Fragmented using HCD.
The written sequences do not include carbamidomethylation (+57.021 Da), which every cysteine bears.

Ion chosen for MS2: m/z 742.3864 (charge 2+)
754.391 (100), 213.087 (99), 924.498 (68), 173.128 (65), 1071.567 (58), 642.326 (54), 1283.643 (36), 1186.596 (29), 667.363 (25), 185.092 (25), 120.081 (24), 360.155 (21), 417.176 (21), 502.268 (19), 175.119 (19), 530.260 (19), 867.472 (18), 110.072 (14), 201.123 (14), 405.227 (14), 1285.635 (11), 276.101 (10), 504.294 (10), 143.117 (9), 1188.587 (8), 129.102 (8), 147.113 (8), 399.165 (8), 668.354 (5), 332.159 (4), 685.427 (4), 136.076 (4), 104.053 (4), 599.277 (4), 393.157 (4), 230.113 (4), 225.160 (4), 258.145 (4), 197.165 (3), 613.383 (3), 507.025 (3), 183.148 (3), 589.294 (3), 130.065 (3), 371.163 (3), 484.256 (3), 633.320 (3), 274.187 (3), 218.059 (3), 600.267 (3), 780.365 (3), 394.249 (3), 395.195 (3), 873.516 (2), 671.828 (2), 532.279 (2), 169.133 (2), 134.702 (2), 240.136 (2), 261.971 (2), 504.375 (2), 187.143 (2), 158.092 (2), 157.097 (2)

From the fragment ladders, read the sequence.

Since the precursor at m/z 742.3864 has charge 2+, its neutral mass is 1482.758 Da.

y ladder (C-terminus first), start = water + proton (19.018):
y1 175.119: +156.101 = R
y2 274.187: +99.068 = V
y3 405.227: +131.040 = M
y4 504.294: +99.067 = V
y5 667.363: +163.069 = Y
y6 754.391: +87.028 = S
y7 867.472: +113.081 = L/I
y8 924.498: +57.026 = G
y9 1071.567: +147.069 = F
y10 1186.596: +115.029 = D
y11 1283.643: +97.047 = P
From the last y ion up to MH+: 200.12 = tentatively L/I + S, or T + V, order unknown

Result: <200.12>PDFGLSYVMVR, incomplete where a mass is shown. Read L as L or I.

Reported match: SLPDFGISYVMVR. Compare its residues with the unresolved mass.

SL weighs 200.116, for the gap of 200.12.
The whole peptide comes to 1482.754 Da, against 1482.758 measured.

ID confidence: confident, 99%
Fragment matches:
754.391 y6
213.087 int PD
924.498 y8
173.128 a2
1071.567 y9
642.326 y11^2
1283.643 y11
1186.596 y10
667.363 y5
185.092 int PD-CO
120.081 immonium F
360.155 int PDF
417.176 int PDFG
175.119 y1
530.260 int PDFGI
867.472 y7
201.123 b2
405.227 y3
504.294 y4
136.076 immonium Y
104.053 immonium M
599.277 b6-H2O
258.145 int GIS
633.320 y11-H2O^2
274.187 y2
395.195 b4-H2O
240.136 int GIS-H2O
158.092 y1-NH3